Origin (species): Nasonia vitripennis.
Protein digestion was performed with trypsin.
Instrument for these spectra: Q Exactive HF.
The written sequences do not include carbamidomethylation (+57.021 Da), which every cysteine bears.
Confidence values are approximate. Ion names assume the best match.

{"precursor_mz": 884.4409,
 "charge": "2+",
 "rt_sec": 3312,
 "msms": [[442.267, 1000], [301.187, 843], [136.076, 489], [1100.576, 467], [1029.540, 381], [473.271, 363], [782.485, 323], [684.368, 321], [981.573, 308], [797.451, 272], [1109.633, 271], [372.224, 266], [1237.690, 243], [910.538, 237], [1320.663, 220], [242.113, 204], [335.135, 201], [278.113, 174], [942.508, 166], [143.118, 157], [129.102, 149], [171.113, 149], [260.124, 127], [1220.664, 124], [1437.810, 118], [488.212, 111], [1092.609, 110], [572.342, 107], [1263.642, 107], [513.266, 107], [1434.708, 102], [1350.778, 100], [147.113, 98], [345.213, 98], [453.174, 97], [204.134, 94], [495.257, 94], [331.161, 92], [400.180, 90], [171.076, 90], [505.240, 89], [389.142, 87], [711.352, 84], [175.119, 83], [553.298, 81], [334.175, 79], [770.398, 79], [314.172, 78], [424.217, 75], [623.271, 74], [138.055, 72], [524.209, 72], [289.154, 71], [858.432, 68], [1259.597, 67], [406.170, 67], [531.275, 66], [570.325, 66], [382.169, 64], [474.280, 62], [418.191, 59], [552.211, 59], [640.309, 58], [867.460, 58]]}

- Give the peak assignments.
  129.102 -> y1-H2O | 136.076 -> immonium Y | 143.118 -> a2 | 147.113 -> y1 | 171.113 -> b2 | 204.134 -> y2 | 278.113 -> int(YN) | 301.187 -> y3 | 334.175 -> b3 | 335.135 -> int(YNG) | 372.224 -> y4 | 406.170 -> int(NGYA) | 473.271 -> y5 | 488.212 -> b5-NH3 | 505.240 -> b5 | 572.342 -> y6 | 942.508 -> y9 | 1029.540 -> y10 | 1100.576 -> y11 | 1263.642 -> y12 | 1320.663 -> y13 | 1434.708 -> y14

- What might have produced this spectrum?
  AVYNGYASCPLVTAPGK (prob. 99%)
Further peaks fit a co-eluting peptide: STAASLQQALINQPPTK/2 at m/z 884.48, with 260.124 -> b3 | 331.161 -> b4 | 345.213 -> y3 | 418.191 -> b5 | 442.267 -> y4 | 531.275 -> b6 | 570.325 -> y5 | 684.368 -> y6 | 797.451 -> y7 | 858.432 -> b9 | 910.538 -> y8 | 981.573 -> y9 | 1109.633 -> y10 | 1237.690 -> y11 | 1350.778 -> y12 | 1437.810 -> y13